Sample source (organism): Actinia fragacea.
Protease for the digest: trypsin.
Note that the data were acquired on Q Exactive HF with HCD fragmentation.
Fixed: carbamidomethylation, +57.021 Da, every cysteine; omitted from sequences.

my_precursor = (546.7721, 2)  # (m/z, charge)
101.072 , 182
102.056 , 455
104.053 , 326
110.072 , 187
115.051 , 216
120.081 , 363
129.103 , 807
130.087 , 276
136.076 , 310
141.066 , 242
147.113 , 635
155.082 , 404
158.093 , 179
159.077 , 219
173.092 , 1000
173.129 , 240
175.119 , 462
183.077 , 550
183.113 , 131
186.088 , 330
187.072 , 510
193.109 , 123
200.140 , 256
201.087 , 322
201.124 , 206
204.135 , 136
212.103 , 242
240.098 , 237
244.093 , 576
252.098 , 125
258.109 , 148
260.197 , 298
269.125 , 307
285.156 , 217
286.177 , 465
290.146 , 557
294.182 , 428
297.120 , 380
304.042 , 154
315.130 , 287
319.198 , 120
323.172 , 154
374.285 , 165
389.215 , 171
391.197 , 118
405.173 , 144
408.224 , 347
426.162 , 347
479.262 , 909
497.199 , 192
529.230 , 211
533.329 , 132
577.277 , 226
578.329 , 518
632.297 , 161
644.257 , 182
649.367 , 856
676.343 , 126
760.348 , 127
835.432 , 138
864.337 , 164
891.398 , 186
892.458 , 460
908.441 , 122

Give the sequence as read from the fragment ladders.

Neutral precursor mass: 1091.530 Da, from m/z 546.7721 at charge 2+.

y series read C-terminus first; origin at water plus a proton (19.018):
y1 147.113: +128.095 = K
y2 294.182: +147.069 = F
y3 408.224: +114.042 = N
y4 479.262: +71.038 = A
y5 578.329: +99.067 = V
y6 649.367: +71.038 = A
y? 835.432: +186.065 = a gap that fits W, or A + D, or E + G (order open)
y? 892.458: +57.026 = G
Beyond the last y ion, up to the whole peptide (MH+): 200.08 = a gap that fits A + E (order open)

Take a proton (1.007) as the start and read the b series from the N-terminus:
b2 201.087: +200.080 = a gap that fits A + E (order open)
b3 258.109: +57.022 = G
b4 315.130: +57.021 = G

Between the cleavages of b 315.130 and y 649.367, by the precursor mass: 129.05 = E

From these steps alone: {200.080}GGEAVANFK.

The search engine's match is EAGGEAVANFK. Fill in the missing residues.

Gap 200.080 -> EA (200.080)
Whole peptide: calculated 1091.525 Da, measured 1091.530.

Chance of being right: 99%
Peak labels: y1 = 147.113 | y2 = 294.182 | y3 = 408.224 | y4 = 479.262 | y5 = 578.329 | y6 = 649.367 | y8 = 835.432 | y9 = 892.458 | b2 = 201.087 | b3 = 258.109 | b4 = 315.130 | y1-18 = 129.103 | y1-17 = 130.087 | y3-17 = 391.197 | b2-18 = 183.077 | b3-18 = 240.098 | b4-18 = 297.120 | b5-18 = 426.162 | b6-18 = 497.199 | a1 = 102.056 | a2 = 173.092 | GG internal = 115.051 | AN-28 internal = 158.093 | GE-28 internal = 159.077 | AN internal = 186.088 | GE internal = 187.072 | GGE internal = 244.093 | VAN internal = 285.156 | immonium F = 120.081